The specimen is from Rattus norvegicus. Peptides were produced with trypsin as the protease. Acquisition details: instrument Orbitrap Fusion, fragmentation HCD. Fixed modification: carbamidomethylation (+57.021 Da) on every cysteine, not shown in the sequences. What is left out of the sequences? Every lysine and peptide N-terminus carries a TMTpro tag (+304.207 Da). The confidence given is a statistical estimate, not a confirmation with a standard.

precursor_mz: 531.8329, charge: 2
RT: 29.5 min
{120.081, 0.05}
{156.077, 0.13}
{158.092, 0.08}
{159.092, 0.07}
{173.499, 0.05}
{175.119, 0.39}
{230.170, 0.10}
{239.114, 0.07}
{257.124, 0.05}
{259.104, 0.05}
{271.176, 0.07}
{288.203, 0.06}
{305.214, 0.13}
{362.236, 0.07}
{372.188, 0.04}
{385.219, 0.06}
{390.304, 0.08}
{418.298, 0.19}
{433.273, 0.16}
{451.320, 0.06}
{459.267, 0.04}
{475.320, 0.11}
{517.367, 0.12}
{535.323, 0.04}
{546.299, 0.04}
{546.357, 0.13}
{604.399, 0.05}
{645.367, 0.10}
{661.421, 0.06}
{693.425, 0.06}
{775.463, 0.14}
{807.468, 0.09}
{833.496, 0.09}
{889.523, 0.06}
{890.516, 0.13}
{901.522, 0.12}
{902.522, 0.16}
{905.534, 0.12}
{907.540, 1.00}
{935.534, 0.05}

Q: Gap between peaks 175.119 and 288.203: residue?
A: The residue matching the gap of 113.084 is leucine or isoleucine (L/I), residue mass 113.084.

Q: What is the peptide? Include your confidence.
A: IVSGNLR, almost certain, 99%

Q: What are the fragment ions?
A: 175.119 y1 | 288.203 y2 | 459.267 y4 | 546.299 y5 | 645.367 y6 | 418.298 b1 | 517.367 b2 | 604.399 b3 | 661.421 b4 | 775.463 b5 | 158.092 y1-NH3 | 271.176 y2-NH3 | 385.219 y3-NH3 | 390.304 a1 | 259.104 internal SGN | 372.188 internal SGNL | 305.214 whole tag